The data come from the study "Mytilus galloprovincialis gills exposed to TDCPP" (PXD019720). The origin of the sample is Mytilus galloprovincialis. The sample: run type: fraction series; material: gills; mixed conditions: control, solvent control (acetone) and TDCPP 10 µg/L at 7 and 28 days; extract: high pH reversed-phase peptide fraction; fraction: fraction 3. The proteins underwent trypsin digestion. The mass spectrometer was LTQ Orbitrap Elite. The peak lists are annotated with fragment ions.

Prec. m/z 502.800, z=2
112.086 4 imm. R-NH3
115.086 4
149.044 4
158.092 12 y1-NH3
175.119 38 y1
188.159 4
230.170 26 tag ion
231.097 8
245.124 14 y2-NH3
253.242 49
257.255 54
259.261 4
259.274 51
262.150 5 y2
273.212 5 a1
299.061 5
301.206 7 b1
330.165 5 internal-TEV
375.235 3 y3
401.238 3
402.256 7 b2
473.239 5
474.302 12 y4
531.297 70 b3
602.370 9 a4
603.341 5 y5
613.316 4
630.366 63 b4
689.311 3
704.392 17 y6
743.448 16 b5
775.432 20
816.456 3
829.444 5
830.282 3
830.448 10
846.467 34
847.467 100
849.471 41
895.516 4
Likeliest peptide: (+229.16)-ATEVLSR
Confidence: 0.99
Mods: a TMT 6/10/11-plex tag on the N-terminus | Formula: C40[13C]4H78N11[15N]O14 | Theoretical neutral mass: 1003.5865 Da | Bond coverage: 6 of 6 | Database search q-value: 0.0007 | Species: Mytilus galloprovincialis